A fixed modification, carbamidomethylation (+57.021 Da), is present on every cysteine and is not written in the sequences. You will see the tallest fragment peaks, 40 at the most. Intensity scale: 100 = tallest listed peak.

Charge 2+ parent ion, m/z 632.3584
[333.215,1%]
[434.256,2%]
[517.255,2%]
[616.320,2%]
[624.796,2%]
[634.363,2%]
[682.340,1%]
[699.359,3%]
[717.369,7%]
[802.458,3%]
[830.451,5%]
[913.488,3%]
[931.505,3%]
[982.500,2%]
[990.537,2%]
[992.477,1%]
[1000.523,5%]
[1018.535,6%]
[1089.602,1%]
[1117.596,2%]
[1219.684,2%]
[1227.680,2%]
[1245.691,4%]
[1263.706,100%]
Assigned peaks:
333.215 → y3 +SVK
434.256 → y4 +T
517.255 → b5
616.320 → b6 +V
717.369 → b7 +T
830.451 → b8 +L
931.505 → b9 +T
1018.535 → b10 +S
1117.596 → b11 +V
1089.602 → y11-H2O
699.359 → b7-H2O
913.488 → b9-H2O
1000.523 → b10-H2O
802.458 → a8
990.537 → a10
1263.706 → precursor
Best match: RAAMSVTLTSVK (very high, 99%)
Chemical formula: C53H98N16O17S
Monoisotopic mass: 1262.7017 Da
Protein match: Sorbin and SH3 domain-containing protein 2 (Sorbs2, Q3UTJ2)
Position in protein: 12-23
Protein's organism: Mus musculus

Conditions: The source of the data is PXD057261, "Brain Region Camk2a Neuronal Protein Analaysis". Source species: Mus musculus. Experimental condition: extract: BONCAT-labelled protein enrichment (DBCO beads). Digestion was done with trypsin. Instrument: timsTOF Pro.